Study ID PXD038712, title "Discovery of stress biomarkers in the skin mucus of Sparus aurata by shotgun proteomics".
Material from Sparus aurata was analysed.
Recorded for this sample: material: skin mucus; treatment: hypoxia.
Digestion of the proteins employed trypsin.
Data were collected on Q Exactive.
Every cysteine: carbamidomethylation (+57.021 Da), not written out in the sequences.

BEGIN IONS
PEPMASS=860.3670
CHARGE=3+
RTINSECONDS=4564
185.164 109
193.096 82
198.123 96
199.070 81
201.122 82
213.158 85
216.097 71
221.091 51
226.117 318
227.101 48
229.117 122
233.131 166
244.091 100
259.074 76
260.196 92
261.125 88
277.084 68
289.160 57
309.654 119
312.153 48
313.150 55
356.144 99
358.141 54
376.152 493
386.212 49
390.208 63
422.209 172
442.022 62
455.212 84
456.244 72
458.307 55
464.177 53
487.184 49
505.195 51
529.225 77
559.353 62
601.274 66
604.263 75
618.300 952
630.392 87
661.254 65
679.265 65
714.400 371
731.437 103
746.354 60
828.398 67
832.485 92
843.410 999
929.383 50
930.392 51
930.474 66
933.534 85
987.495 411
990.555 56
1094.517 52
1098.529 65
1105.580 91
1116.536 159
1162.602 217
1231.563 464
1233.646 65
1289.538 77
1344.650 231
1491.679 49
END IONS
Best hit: GDSGFQSPTNEGLDDSEPQPMTNR
P(correct): 90%
Modifications: none; Molecular formula: C104H159N31O44S; Calculated monoisotopic mass: 2578.0878 Da; Mass error: -3.3 ppm; Matched intensity: 33%; Backbone bonds with an ion: 9 of 23; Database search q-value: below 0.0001; Protein match: Niban apoptosis regulator 2a (NIBAN2, A0A671YY42); Position in protein: 824-847
Matched peaks: y2+ (289.16), y3+ (390.21), y4++ (261.13), y5+ (618.30), y5++ (309.65), y6+ (746.35), y7+ (843.41), y7++ (422.21), y11+ (1289.54), b5+ (464.18), b7+ (679.27), y5-NH3+ (601.27), b7-H2O+ (661.25), QSP internal (313.15)
Probably mixed in: VEM[Oxidation]IDEGSEPEEVIK/2 at m/z 860.40, with b2+ (229.12), y2+ (260.20), b3+ (376.15), b5+ (604.26), y6+ (714.40), y8+ (930.47), y9+ (987.50), y10+ (1116.54), y11+ (1231.56), y12+ (1344.65), y13+ (1491.68)